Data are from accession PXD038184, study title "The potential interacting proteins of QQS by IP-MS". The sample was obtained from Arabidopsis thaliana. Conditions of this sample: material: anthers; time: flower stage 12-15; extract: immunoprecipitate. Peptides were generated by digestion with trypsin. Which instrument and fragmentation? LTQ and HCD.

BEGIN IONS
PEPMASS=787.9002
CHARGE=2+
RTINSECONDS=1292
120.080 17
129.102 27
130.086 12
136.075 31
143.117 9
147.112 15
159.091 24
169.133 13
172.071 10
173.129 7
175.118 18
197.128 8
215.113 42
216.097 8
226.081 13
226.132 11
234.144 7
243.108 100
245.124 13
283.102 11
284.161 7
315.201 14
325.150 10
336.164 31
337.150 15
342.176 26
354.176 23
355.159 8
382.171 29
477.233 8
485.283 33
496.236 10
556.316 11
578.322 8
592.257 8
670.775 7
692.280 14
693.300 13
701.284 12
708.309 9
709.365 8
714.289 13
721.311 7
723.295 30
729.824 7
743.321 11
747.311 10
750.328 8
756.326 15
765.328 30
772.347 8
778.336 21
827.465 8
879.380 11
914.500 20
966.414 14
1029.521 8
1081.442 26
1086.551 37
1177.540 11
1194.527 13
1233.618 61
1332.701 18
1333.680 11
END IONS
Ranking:
#1 [+57.0215]-NAVFGDSSALAPGGVR [80%]
Fragment annotation:
175.118  y1
485.283  y5
556.316  y6
827.465  y9
914.500  y10
1029.521  y11
1086.551  y12
1233.618  y13
1332.701  y14
172.071  b1
243.108  b2
342.176  b3
226.081  b2-NH3
325.150  b3-NH3
215.113  a2
120.080  imm. F